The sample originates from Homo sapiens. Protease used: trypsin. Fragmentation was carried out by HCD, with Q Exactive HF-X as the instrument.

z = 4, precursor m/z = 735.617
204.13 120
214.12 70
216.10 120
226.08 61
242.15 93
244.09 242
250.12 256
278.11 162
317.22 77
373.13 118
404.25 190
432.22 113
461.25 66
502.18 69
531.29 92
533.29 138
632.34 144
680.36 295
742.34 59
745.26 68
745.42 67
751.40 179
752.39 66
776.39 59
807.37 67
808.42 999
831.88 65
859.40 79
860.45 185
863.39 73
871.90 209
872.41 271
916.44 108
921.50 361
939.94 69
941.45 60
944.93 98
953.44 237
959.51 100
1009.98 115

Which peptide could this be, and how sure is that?
NEEENEKEKELQLEYLLGAFESLGK
Estimated confidence: near certain

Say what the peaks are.
808.42 [y8], 921.50 [y9], 680.36 [y6], 872.41 [b14++ isotope], 244.09 [b2], 953.44 [b15++], 871.90 [b14++], 404.25 [y4], 751.40 [y7], 533.29 [y5], 216.10 [a2], 204.13 [y2], 373.13 [b3], 1009.98 [b16++], 944.93 [b15-NH3++], 242.15 [int(LQ)], 317.22 [y3], 863.39 [b14-NH3++], 502.18 [b4], 745.26 [b6], 461.25 [y9++], 226.08 [b2-H2O]

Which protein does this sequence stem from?
Proteasome adapter and scaffold protein ECM29 (ECPAS, Q5VYK3), residues 1677 to 1701.